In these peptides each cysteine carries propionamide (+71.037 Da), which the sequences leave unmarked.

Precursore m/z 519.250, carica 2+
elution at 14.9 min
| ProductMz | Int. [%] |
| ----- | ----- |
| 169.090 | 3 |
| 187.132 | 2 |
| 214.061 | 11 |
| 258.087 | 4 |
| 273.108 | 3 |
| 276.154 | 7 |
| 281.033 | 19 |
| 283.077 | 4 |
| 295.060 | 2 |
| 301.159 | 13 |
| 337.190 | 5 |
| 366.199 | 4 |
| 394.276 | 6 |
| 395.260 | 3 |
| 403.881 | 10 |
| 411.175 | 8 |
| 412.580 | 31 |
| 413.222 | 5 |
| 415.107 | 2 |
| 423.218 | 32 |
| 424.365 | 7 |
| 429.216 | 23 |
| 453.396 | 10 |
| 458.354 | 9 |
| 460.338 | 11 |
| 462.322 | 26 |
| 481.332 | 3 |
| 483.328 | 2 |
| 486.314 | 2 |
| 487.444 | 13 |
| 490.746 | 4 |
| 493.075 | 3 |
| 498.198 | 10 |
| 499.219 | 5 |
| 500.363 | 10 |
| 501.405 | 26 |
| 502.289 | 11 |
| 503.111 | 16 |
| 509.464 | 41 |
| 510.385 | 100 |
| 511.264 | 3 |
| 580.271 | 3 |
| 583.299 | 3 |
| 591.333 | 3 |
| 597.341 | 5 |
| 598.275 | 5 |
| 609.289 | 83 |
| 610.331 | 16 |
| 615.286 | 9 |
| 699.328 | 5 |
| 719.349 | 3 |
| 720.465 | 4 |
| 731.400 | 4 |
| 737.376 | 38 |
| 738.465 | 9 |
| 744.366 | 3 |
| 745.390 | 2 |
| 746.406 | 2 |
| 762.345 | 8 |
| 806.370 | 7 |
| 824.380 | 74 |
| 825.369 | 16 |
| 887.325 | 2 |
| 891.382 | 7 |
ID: GGVSQSVM(ox)EK - 99%
Elemental formula: C41H72N12O17S; Share of listed intensity explained: 35%; Protein's organism: Clostridioides difficile; Order taken from the database: G2-V3, S6-V7
Peak labels: y2 (276.154) | y5 (609.289) | y6 (737.376) | y7 (824.380) | y9++ (490.746) | b4 (301.159) | b5 (429.216) | b7 (615.286) | b8 (762.345) | b9 (891.382) | y6-H2O (719.349) | y7-H2O (806.370) | b6-NH3 (499.219) | b7-NH3 (598.275)

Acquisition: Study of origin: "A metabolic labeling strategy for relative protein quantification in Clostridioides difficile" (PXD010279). The origin of the sample is Clostridioides difficile 630. Sample conditions: strain: 630Δerm; material: cells; extract: cytosolic protein fraction; medium: brain heart infusion (BHI) complex medium; time: late exponential phase; internal standard: 15N-labelled cells grown on 15N-CDCM. Proteins were proteolysed with trypsin. These are CID spectra acquired on LTQ Orbitrap Velos.